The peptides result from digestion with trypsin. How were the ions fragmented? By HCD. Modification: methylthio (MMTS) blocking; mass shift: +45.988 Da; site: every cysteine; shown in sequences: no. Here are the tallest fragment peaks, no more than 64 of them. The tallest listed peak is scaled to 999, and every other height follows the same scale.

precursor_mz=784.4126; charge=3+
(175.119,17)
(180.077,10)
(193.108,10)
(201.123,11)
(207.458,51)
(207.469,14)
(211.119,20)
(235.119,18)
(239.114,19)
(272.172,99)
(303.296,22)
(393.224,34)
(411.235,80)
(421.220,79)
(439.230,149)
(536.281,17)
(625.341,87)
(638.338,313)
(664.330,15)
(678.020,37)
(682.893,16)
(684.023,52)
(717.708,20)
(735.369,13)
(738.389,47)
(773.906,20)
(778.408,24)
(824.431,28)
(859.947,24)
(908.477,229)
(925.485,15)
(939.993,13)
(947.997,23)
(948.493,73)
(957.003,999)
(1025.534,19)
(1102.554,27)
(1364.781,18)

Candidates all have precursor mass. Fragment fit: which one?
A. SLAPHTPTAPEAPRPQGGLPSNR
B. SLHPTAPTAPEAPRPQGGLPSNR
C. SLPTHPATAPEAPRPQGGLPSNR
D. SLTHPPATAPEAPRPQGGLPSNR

Pick D, SLTHPPATAPEAPRPQGGLPSNR. The matched b and y ions number 9 for A, 11 for B, 12 for C and 15 for D.

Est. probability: 99%
Peak labels: 175.119 y1; 201.123 b2; 211.119 internal TH-28; 235.119 internal HP; 239.114 internal TH; 411.235 a4; 421.220 b4-18; 439.230 b4; 536.281 b5; 625.341 y12^2; 684.023 y20^3; 717.708 y21^3; 738.389 y14^2; 773.906 y15^2; 778.408 precursor-18^3; 824.431 y16^2; 859.947 y17^2; 908.477 y18^2; 925.485 y9; 939.993 b19^2; 947.997 y19-18^2; 948.493 y19-17^2; 957.003 y19^2; 1025.534 y20^2; 1102.554 b11